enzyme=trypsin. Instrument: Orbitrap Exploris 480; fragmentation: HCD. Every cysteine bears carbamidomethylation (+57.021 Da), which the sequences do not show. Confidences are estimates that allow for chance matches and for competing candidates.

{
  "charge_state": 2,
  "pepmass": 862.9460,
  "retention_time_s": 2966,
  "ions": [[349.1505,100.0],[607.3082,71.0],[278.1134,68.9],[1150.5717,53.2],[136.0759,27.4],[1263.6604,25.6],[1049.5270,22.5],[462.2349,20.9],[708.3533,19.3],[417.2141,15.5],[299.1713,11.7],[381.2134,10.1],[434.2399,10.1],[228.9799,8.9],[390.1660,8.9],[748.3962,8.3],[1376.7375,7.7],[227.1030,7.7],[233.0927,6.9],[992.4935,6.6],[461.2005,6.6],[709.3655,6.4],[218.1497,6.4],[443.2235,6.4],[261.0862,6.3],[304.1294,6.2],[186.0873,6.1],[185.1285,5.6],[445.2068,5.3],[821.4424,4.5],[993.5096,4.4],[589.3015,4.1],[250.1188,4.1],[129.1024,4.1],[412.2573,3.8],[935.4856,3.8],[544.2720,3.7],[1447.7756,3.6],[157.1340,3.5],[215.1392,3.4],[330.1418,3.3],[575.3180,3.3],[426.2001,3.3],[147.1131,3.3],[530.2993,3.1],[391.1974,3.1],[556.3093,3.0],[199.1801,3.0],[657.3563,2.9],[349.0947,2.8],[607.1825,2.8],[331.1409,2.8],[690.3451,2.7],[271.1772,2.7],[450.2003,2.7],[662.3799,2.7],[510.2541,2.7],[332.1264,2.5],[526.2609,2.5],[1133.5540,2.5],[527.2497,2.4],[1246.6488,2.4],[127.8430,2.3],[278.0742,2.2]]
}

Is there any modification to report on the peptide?
No, there is none to report.

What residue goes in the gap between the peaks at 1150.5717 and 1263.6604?
gap=113.0887; residue=leucine or isoleucine (L/I); residue mass=113.0841

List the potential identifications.
- YNALITGGNITPEYAK, high, 99%

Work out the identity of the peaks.
147.1131 y1 | 218.1497 y2 | 381.2134 y3 | 510.2541 y4 | 607.3082 y5 | 708.3533 y6 | 821.4424 y7 | 935.4856 y8 | 992.4935 y9 | 1049.5270 y10 | 1150.5717 y11 | 1263.6604 y12 | 1376.7375 y13 | 1447.7756 y14 | 278.1134 b2 | 349.1505 b3 | 462.2349 b4 | 575.3180 b5 | 129.1024 y1-H2O | 589.3015 y5-H2O | 690.3451 y6-H2O | 1133.5540 y11-NH3 | 261.0862 b2-NH3 | 331.1409 b3-H2O | 332.1264 b3-NH3 | 445.2068 b4-NH3 | 250.1188 a2 | 434.2399 a4 | 157.1340 int(AL-CO) | 185.1285 int(AL) | 186.0873 int(NA) | 215.1392 int(IT) | 227.1030 int(PE) | 299.1713 int(NAL) | 330.1418 int(TGGN) | 390.1660 int(PEY) | 412.2573 int(NALI) | 461.2005 int(PEYA) | 136.0759 imm. Y

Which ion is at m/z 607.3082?
The m/z 607.3082 peak is y5, meaning the last 5 residues (PEYAK), charge 1+.

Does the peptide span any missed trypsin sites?
No, none.